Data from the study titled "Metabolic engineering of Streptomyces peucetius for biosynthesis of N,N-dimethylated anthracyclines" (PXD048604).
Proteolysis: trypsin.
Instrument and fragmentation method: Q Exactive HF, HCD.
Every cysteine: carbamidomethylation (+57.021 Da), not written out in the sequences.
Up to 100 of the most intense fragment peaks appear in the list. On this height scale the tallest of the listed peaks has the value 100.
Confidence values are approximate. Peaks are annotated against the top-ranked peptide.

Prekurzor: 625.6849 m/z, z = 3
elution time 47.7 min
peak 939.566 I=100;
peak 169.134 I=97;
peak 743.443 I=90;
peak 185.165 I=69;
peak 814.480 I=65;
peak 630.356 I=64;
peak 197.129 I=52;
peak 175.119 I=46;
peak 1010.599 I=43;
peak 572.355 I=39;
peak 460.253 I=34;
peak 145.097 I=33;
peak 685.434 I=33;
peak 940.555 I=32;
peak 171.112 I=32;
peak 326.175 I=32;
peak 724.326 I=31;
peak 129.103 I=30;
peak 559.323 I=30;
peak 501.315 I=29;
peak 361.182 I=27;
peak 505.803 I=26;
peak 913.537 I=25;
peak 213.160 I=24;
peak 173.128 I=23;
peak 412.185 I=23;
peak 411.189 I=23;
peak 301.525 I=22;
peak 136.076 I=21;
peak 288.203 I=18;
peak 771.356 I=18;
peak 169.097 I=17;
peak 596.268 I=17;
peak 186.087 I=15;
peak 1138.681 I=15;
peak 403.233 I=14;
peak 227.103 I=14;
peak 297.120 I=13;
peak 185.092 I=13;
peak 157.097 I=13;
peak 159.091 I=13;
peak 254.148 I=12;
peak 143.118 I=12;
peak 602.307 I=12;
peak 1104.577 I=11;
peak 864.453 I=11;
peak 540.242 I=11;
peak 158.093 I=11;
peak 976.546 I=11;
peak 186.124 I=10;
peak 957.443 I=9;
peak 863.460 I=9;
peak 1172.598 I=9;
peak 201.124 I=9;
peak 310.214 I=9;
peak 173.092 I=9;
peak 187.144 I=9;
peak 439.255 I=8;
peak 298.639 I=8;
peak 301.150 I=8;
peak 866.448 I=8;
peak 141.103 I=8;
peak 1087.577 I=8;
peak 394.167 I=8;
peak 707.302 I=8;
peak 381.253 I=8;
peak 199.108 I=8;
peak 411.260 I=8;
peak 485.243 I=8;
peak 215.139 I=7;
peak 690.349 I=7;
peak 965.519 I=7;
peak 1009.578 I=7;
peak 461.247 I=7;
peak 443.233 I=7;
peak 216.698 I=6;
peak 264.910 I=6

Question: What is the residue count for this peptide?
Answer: 18 residues in total.

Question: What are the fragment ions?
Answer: 175.12 is y1+, 361.18 is y3+, 460.25 is y4+, 559.32 is y5+, 630.36 is y6+, 743.44 is y7+, 939.57 is y9+, 213.16 is b2+, 310.21 is b3+, 158.09 is y1-NH3+, 185.17 is a2+, 381.25 is int(PVIA), 411.19 is int(PSPE), 412.19 is int(PEGQ), 540.24 is int(PEGQQ), 596.27 is int(PSPEGQ)

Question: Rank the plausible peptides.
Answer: VLPSPEGQQPVIAVVGER, 99%
Looks chimeric with: IGAPVELAGVAVR (2+), giving 171.11 is b2+, 501.32 is y5+, 572.36 is y6+, 685.43 is y7+, 814.48 is y8+, 1010.60 is y10+